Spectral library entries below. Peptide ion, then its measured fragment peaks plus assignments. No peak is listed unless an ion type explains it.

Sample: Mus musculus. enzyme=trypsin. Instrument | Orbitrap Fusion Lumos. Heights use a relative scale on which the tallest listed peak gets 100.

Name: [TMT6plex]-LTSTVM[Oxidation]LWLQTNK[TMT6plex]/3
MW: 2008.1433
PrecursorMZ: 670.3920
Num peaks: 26
159.09 73 immonium W
230.17 100 cleaved tag
272.18 8 internal LW-CO
300.17 5 internal LW
315.26 7 a1
343.26 15 b1
351.21 5 y4-H2O(2+)
376.28 58 y1
444.30 8 b2
490.32 26 y2
557.33 8 y7-H2O(2+)
557.83 9 y7-NH3(2+)
591.37 36 y3
614.37 13 b4-H2O
632.38 28 b4
701.42 6 y4-H2O
702.40 12 y4-NH3
703.46 9 a5
713.44 8 b5-H2O
719.43 23 y4
731.45 56 b5
814.49 25 b6-CH4SO
832.51 14 y5
878.49 40 b6
927.57 10 b7-CH4SO
991.57 18 b7
Reliability: 0.99

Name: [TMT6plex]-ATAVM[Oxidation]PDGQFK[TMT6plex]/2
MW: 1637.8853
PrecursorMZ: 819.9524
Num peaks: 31
230.17 100 cleaved tag
270.11 3 internal PDG
273.21 23 a1
301.21 30 b1
374.26 13 a2
376.28 33 y1
398.17 6 internal PDGQ
402.26 39 b2
445.30 20 a3
455.28 7 b3-H2O
473.29 72 b3
523.34 29 y2
544.37 55 a4
572.36 60 b4
634.38 5 y3-NH3
651.40 7 y3
655.40 25 b5-CH4SO
708.42 51 y4
719.40 4 b5
787.95 35 prec-CH4SO(2+)
806.42 3 y5-NH3
823.45 5 y5
867.48 12 b7-CH4SO
903.48 3 y6-NH3
920.50 35 y6
924.50 4 b8-CH4SO
1003.54 26 y7-CH4SO
1052.55 5 b9-CH4SO
1102.61 9 y8-CH4SO
1173.64 7 y9-CH4SO
1274.70 3 y10-CH4SO
Reliability: 0.99

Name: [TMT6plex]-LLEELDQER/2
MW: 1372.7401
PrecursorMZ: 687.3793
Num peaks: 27
158.09 17 y1-NH3
175.12 69 y1
229.12 6 internal LD
230.17 100 cleaved tag
243.13 11 internal LE
244.09 6 internal DQ
259.09 8 internal EE
304.16 11 y2
315.26 26 a1
343.25 35 b1
372.18 9 internal LEE
414.21 7 y3-H2O
415.19 10 y3-NH3
428.34 6 a2
432.22 78 y3
456.34 16 b2
530.22 5 y4-NH3
547.25 6 y4
557.39 7 a3
585.38 26 b3
660.33 13 y5
714.42 49 b4
789.37 9 y6
827.51 8 b5
918.42 11 y7
942.53 40 b6
1031.50 17 y8
Reliability: 0.99

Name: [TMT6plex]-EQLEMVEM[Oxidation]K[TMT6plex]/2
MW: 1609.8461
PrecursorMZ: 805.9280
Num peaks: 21
230.17 100 cleaved tag
331.22 8 a1
359.21 15 b1
376.28 31 y1
459.28 7 a2
459.31 11 y2-CH4SO
487.27 18 b2
572.36 6 a3
588.36 8 y3-CH4SO
600.36 10 b3
687.42 5 y4-CH4SO
701.40 6 a4
729.40 21 b4
773.93 17 prec-CH4SO(2+)
818.46 10 y5-CH4SO
832.44 3 a5
860.44 16 b5
931.51 4 a6
947.51 3 y6-CH4SO
959.51 10 b6
1088.55 7 b7
Reliability: 0.90

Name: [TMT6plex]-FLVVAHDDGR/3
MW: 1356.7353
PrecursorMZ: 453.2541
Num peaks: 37
120.08 4 immonium F
157.11 1 y1-H2O
158.09 9 y1-NH3
175.12 11 y1
181.11 7 internal AH-CO
209.10 12 internal AH
215.11 7 y2-NH3
230.17 21 cleaved tag
231.06 2 internal DD
232.14 68 y2
253.09 11 internal HD
300.13 18 y5(2+)
308.17 1 internal VAH
324.13 3 internal AHD
330.14 3 y3-NH3
335.65 2 y6(2+)
347.17 27 y3
349.24 14 a1
368.12 4 internal HDD
377.24 64 b1
425.14 1 internal HDDG
439.16 2 internal AHDD
444.18 1 y4-H2O
445.17 3 y4-NH3
462.20 26 y4
462.33 17 a2
490.32 100 b2
561.40 12 a3
582.23 3 y5-NH3
589.39 68 b3
599.25 13 y5
660.47 3 a4
670.29 16 y6
688.46 17 b4
759.50 4 b5
769.36 5 y7
868.43 2 y8
Reliability: 0.99